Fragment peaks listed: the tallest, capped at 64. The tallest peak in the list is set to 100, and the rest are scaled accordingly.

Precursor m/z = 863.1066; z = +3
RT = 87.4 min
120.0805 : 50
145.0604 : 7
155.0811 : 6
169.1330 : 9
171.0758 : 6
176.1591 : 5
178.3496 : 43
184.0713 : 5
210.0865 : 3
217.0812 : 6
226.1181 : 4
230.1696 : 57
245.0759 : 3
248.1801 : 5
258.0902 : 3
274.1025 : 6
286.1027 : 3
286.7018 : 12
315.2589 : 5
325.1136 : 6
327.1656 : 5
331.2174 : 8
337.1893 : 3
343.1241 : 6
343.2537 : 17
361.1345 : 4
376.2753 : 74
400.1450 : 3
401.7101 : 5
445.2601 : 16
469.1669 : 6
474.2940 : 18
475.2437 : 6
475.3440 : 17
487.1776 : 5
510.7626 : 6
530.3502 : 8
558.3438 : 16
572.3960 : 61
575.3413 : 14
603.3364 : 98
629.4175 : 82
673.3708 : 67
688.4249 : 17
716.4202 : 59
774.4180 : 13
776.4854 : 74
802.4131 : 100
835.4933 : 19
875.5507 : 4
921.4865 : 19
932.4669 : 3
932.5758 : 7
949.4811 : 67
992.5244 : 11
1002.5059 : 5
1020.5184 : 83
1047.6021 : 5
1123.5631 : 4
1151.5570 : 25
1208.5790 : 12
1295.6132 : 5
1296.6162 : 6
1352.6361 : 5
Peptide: (+229.16)-TNLDEFAMGSGSTDGVFGPVK(+229.16) - 99%
Calculated mass: 2586.3041 Da | Bond coverage: 19 of 20 | Protein's organism: Homo sapiens
Labelled peaks:
mz,ion
376.2753,y1
475.3440,y2
572.3960,y3
286.7018,y3++
629.4175,y4
776.4854,y5
875.5507,y6
932.5758,y7
1047.6021,y8
331.2174,b1
445.2601,b2
558.3438,b3
673.3708,b4
802.4131,b5
949.4811,b6
1020.5184,b7
1151.5570,b8
1208.5790,b9
1295.6132,b10
1352.6361,b11
1002.5059,b7-H2O
530.3502,a3
774.4180,a5
921.4865,a6
992.5244,a7
1123.5631,a8
145.0604,internal GS
155.0811,internal GP
217.0812,internal TD
245.0759,internal DE
274.1025,internal TDG
361.1345,internal GSTD
120.0805,immonium F
230.1696,cleaved tag
1296.6162,b10 iso1

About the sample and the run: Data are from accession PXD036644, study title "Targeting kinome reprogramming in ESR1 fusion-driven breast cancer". Organisms in this study: Homo sapiens and Mus musculus. Sample details: material: patient-derived xenograft tumor; clinical group: ER-positive breast cancer; fraction: 04. Proteins were digested with trypsin. Which instrument and fragmentation? LTQ Orbitrap and HCD.